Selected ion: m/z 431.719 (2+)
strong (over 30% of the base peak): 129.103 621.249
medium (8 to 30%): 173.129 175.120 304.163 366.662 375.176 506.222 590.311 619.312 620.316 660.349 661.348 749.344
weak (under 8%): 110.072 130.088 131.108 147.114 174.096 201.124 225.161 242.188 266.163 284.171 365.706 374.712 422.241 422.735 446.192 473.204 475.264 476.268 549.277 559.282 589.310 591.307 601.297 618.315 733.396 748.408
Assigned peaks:
y(1) +R	175.120
y(2) +E	304.163
y(4) +SD	506.222
y(5) +D	621.249
y(6) +K	749.344
y(6)^2	375.176
b(2) +IK	242.188
y(6)-NH3^2	366.662
b(2)-NH3	225.161
int(KDSD)	446.192
Best candidate: IKDSDER (98%)
Modified residues: none | Molecular formula: C34H59N11O15 | Matched intensity: 39% | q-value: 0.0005 | Protein match: S1 domain profile (DEACI_0540, A0A8S0XAI8) | Residues: 101-107 | Protein's organism: Acididesulfobacillus acetoxydans | Neutral mass: 861.423 Da | Cleavage: one end was not made by the enzyme

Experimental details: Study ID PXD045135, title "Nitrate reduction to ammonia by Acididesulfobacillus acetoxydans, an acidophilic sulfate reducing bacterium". The sample was sourced from Acididesulfobacillus acetoxydans. Sample details: strain: DSM 29876; material: cells; medium: anoxic basal medium with glycerol and yeast extract; time: mid-exponential phase; treatment: sulfate as electron acceptor (20 mM sulfate). enzyme=trypsin. The instrument was Orbitrap Exploris 480, and the fragmentation method was HCD.